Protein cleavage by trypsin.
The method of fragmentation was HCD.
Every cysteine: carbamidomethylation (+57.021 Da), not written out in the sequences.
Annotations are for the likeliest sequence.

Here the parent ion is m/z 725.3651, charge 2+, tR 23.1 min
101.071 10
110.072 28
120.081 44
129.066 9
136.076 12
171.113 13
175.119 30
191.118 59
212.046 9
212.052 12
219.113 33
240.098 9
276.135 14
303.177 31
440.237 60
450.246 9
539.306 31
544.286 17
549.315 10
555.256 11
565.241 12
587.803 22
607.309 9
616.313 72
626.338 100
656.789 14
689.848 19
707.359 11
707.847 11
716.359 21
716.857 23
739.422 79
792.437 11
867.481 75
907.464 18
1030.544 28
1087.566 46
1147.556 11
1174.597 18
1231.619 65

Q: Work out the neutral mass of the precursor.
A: Evaluating 2 × (m/z − 1.00728) gives 1448.716 Da.

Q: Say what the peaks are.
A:
175.119	y1 +R
303.177	y2 +Q
440.237	y3 +H
539.306	y4 +V
626.338	y5 +S
739.422	y6 +L
867.481	y7 +Q
1030.544	y8 +Y
1087.566	y9 +G
544.286	y9++
1174.597	y10 +S
587.803	y10++
1231.619	y11 +G
616.313	y11++
689.848	y12++ +F
219.113	b2 +AF
276.135	b3 +G
1147.556	b11
607.309	y11-H2O++
565.241	b6-H2O
191.118	a2
716.359	precursor-H2O++
716.857	precursor-NH3++
101.071	immonium Q
110.072	immonium H
120.081	immonium F
136.076	immonium Y

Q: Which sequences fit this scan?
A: AFGSGYQLSVHQR
Posterior probability: 99%

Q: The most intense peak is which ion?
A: m/z 626.338 is due to y5, that is, the last 5 residues (SVHQR), charge 1+.

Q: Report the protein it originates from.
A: Zinc finger protein 283 (ZNF283, Q8N7M2), residues 607 to 619.